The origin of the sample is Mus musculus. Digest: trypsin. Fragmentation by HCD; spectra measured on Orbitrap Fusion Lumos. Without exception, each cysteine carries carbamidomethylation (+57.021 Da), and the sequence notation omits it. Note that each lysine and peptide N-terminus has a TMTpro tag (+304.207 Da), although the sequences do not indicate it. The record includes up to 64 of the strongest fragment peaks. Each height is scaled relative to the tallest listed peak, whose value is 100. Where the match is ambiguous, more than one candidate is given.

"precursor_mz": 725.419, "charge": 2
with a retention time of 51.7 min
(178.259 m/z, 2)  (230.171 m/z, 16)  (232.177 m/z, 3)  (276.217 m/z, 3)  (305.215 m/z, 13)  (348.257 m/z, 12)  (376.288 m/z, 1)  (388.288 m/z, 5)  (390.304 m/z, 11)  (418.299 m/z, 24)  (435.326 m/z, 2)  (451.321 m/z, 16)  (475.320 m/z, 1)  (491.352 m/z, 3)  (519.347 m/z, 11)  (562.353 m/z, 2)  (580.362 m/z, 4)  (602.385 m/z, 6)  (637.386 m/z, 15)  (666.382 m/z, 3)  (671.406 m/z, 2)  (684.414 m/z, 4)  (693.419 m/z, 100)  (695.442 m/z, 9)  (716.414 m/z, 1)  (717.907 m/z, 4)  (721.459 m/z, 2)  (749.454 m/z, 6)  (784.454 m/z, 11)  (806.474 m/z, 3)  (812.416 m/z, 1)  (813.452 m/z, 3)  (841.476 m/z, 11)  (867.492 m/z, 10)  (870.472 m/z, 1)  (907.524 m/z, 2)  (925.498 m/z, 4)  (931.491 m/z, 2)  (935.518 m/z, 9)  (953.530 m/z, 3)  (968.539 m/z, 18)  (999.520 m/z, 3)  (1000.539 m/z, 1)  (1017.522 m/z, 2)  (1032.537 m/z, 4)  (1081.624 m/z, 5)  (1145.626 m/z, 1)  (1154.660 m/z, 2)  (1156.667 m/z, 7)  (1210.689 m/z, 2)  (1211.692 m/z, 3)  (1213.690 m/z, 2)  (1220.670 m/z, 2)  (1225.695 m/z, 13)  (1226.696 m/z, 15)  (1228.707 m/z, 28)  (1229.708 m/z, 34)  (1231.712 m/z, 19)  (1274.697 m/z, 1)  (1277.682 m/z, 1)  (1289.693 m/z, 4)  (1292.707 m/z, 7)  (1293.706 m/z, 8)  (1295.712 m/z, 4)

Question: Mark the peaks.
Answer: {"451.321": "y1 +K", "580.362": "y2 +E", "931.491": "y5 +GFM[Oxidation]", "1032.537": "y6 +T", "418.299": "b1 +L", "519.347": "b2 +T", "870.472": "b5 +GFM[Oxidation]", "999.520": "b6 +E", "562.353": "y2-H2O", "867.492": "y5-CH4SO", "968.539": "y6-CH4SO", "806.474": "b5-CH4SO", "935.518": "b6-CH4SO", "390.304": "a1", "491.352": "a2", "693.419": "parent-CH4SO(2+)", "716.414": "parent-H2O(2+)", "305.215": "tag ion"}

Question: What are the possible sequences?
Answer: LTGFM[Oxidation]EK
Reliability: 95%

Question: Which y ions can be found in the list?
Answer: y1, y2, y5 and y6.

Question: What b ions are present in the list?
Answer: b1, b2, b5 and b6.

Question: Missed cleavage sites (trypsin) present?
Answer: It has none.

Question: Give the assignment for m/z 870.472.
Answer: The ion observed at m/z 870.472 is b5. It represents the first 5 residues (LTGFM), charge 1+.